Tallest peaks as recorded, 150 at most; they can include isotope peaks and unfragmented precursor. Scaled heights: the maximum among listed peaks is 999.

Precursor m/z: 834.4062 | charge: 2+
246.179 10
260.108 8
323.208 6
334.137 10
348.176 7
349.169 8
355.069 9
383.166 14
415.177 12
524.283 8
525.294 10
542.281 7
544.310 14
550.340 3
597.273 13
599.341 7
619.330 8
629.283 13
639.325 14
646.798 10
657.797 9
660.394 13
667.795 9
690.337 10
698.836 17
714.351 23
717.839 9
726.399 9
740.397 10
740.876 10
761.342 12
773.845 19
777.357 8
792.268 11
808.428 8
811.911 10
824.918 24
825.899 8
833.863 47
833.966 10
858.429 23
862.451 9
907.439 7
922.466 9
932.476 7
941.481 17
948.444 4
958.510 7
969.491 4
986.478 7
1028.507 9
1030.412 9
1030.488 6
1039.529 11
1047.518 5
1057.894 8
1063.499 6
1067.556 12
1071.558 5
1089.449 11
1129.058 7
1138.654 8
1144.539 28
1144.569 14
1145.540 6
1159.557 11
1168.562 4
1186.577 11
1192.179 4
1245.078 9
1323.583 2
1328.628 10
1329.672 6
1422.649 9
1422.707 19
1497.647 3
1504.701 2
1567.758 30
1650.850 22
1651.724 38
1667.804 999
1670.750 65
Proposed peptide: TSGHVDK(hib)FADFMVK, probability 0.35
Neutral mass: 1666.798 Da
What each peak is:
y2 246.179
b4 383.166
y4 524.283
b6 597.273
y5 639.325
b13++ 761.342
precursor-NH3++ 825.899
y8 1071.558
b10 1144.539
b10 13C 1145.540
y9-H2O 1168.562
y9 1186.577
b12 1422.649
y11 1422.707
b13-NH3 1504.701
precursor 1667.804

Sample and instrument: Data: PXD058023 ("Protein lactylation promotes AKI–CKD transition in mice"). Organism(s): Mus musculus. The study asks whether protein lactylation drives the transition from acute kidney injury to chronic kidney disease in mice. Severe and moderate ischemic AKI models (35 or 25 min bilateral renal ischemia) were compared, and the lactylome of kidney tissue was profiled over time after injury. Conditions of this sample: material: kidney. Digestion of the proteins employed trypsin. Instrument: timsTOF Pro. Processing: isotope clusters collapsed and converted to charge 1; other peaks left as measured.